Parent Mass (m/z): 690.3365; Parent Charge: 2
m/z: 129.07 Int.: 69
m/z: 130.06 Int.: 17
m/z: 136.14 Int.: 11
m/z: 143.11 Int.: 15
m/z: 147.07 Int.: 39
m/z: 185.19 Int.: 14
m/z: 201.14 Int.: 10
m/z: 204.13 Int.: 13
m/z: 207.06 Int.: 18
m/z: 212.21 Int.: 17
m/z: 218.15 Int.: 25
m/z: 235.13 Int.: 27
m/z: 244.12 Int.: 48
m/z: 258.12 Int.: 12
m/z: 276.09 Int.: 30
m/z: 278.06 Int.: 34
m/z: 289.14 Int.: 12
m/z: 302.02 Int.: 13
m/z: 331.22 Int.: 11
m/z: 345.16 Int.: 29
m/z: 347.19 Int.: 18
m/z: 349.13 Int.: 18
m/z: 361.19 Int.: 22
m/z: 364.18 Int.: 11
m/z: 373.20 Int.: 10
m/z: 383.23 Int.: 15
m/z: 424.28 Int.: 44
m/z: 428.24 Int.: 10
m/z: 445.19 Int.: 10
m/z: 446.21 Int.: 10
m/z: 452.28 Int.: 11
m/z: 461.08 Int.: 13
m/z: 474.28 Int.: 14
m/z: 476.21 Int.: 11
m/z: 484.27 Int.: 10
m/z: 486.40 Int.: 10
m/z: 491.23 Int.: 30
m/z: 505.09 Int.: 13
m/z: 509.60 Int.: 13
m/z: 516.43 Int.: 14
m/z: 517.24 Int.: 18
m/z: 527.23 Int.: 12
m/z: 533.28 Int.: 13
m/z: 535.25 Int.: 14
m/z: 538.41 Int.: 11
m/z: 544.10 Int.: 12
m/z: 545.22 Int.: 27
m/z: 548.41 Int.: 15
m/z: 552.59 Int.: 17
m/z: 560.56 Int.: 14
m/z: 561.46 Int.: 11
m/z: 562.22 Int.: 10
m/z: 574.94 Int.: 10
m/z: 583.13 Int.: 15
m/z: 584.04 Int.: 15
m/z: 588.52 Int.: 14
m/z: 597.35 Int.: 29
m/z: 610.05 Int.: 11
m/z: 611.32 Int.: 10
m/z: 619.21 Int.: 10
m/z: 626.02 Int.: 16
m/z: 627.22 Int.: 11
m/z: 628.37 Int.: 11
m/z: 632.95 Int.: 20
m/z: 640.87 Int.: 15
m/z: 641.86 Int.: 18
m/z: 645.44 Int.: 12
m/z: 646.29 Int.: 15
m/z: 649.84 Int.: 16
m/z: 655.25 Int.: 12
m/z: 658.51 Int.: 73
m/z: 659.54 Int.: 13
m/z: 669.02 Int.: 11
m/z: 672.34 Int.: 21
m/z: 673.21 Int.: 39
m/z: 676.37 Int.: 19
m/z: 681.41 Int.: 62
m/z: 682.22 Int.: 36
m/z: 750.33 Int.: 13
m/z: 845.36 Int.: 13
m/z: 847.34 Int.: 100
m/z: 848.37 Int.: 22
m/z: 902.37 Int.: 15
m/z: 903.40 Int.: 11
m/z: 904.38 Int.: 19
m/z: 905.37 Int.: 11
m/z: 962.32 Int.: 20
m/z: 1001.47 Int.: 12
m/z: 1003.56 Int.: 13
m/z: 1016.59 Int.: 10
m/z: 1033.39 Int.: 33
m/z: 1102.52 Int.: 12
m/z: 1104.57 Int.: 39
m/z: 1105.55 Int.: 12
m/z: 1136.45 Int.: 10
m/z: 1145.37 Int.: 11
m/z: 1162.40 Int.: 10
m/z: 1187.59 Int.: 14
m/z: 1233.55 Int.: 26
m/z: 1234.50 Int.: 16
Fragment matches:
129.07	y1-H2O
147.07	y1
244.12	y2
258.12	b2-H2O
276.09	b2
347.19	y3
349.13	a3
461.08	y4
476.21	b4
681.41	prec-H2O 2+
902.37	b8-NH3
903.40	b8-NH3 M+1
904.38	y8
905.37	y8 M+1
1003.56	y9
1033.39	b9
1104.57	y10
1105.55	y10 M+1
1136.45	b10
1233.55	b11
Top hit: KM(ox)TVTDQVNCPK [almost certain]
Mods: oxidation on M2 | Molecular formula: C56H98N16O20S2 | Explained intensity: 27% | Bonds covered: 7 of 11 | Organism: Homo sapiens | Measured neutral mass: 1378.658 Da

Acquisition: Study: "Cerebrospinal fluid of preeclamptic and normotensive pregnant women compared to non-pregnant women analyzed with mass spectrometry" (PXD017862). Sample species: Homo sapiens. Experimental condition: material: cerebrospinal fluid; clinical group: non-pregnant. Digest: trypsin. How were the spectra acquired? On Orbitrap Fusion Lumos, using HCD. MS2 resolution: low (0.5 m/z tolerance).